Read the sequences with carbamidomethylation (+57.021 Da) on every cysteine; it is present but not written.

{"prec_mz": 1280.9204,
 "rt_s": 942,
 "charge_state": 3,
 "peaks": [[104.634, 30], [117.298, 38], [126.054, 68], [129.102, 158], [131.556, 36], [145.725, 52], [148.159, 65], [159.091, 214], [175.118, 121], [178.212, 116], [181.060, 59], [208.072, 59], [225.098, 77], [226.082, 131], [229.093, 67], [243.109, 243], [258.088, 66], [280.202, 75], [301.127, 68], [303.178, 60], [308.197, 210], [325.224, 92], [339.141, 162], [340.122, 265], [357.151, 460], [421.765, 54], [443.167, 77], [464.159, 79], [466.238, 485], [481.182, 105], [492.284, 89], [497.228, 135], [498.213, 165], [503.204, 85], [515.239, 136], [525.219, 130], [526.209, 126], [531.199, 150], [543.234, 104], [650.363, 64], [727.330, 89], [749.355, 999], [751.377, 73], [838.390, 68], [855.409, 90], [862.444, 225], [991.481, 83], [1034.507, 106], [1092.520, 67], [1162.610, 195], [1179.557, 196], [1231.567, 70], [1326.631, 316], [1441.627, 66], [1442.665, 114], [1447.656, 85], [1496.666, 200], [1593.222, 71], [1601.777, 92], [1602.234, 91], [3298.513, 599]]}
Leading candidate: QNNWPPLPSWCPVKPCFYQDFSTEIPADYQR
Confidence: 0.90
Calculated mass: 3839.7501 Da | Mass error: -2.8 ppm | Bonds covered: 14 of 30 | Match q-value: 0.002 | Precursor neutral mass: 3839.739 Da | Order taken from the database: Q1-N2, P5-P8, W10-D20, P26-D28
Fragment assignments: 749.355 [y6+] | 3298.513 [y27+] | 466.238 [y3+] | 357.151 [b3+] | 1326.631 [y11+] | 340.122 [b3-NH3+] | 243.109 [b2+] | 862.444 [y7+] | 159.091 [Imm-W] | 308.197 [internal PPL] | 1179.557 [y10+] | 339.141 [b3-H2O+] | 531.199 [internal PSWC] | 515.239 [a4+] | 226.082 [b2-NH3+] | 525.219 [b4-H2O+] | 526.209 [b4-NH3+] | 175.118 [y1+] | 1034.507 [b9+] | 543.234 [b4+] | 325.224 [internal PVK] | 492.284 [internal PPLPS] | 1447.656 [y23++] | 991.481 [y8+] | 225.098 [b2-H2O+] | 301.127 [internal NW] | 1092.520 [y9+] | 229.093 [internal NN] | 258.088 [internal CP] | 303.178 [y2+]

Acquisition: The digest was prepared with trypsin. Instrument | Orbitrap Fusion Lumos.